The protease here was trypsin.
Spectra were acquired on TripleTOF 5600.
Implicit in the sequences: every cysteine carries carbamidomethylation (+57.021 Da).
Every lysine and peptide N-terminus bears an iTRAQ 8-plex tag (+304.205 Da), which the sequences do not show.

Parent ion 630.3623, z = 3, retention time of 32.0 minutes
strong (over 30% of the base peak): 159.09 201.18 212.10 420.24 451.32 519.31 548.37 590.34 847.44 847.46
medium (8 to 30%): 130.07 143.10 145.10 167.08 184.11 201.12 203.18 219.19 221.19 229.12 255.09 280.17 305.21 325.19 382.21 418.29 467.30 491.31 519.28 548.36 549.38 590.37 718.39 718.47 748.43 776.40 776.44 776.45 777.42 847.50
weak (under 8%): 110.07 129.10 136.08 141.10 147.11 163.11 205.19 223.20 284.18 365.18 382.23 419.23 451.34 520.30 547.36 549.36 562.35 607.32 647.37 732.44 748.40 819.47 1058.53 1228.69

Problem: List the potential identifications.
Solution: DVAWAPNLGLPK, secure, 99%

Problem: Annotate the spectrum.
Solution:
- W immonium, 159.09
- PN-28 internal, 184.11
- PN internal, 212.10
- whole tag, 305.21
- PNL internal, 325.19
- PNLG internal, 382.21
- b1, 420.24
- y1, 451.32
- a2, 491.31
- b2, 519.31
- y2, 548.37
- a3, 562.35
- b3, 590.34
- y4, 718.47
- a4, 748.43
- b4, 776.44
- a5, 819.47
- b5, 847.46